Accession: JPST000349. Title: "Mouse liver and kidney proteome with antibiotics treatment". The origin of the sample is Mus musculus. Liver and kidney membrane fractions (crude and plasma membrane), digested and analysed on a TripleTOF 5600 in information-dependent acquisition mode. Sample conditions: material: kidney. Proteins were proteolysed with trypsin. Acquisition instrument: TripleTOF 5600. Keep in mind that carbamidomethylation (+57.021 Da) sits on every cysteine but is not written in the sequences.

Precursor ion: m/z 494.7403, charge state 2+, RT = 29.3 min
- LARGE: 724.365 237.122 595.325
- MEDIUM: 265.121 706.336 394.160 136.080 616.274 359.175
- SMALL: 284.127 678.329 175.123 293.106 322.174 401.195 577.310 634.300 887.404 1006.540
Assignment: TYEVSSFR [probable]
PTMs: none
Calculated monoisotopic mass: 987.4662 Da
Precursor error: -0.1 ppm
Share of listed intensity explained: 78%
Backbone bonds with an ion: 2 of 7
Source protein: Solute carrier organic anion transporter family member 1A6 (Slco1a6, Q99J94)
Residues: 591-598
Measured neutral mass: 987.466 Da
Assignments: 724.365 y6; 237.122 a2; 595.325 y5; 265.121 b2; 394.160 b3; 577.310 y5-H2O